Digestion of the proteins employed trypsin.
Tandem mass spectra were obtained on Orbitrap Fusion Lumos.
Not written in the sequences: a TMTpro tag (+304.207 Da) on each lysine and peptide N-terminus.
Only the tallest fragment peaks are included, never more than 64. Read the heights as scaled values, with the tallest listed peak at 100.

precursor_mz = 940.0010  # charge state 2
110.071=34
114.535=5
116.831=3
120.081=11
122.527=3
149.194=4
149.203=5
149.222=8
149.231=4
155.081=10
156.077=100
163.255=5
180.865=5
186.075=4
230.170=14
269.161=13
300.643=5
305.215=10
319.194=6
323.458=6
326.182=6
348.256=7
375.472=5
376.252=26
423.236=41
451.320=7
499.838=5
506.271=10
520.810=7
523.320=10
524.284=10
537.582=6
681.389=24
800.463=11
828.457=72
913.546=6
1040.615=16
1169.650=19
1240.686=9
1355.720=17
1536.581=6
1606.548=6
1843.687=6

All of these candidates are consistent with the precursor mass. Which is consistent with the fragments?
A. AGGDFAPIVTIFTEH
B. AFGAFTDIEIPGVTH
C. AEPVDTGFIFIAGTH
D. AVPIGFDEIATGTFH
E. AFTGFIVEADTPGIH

Candidate E, AFTGFIVEADTPGIH.

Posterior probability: 0.99
Assignments: 110.071 [imm(H)] | 120.081 [imm(F)] | 155.081 [internal PG] | 156.077 [y1+] | 269.161 [y2+] | 305.215 [tag ion] | 326.182 [y3+] | 348.256 [a1+] | 376.252 [b1+] | 423.236 [y4+] | 506.271 [y5-H2O+] | 523.320 [b2+] | 524.284 [y5+] | 681.389 [b4+] | 800.463 [a5+] | 828.457 [b5+] | 1040.615 [b7+] | 1169.650 [b8+] | 1240.686 [b9+] | 1355.720 [b10+]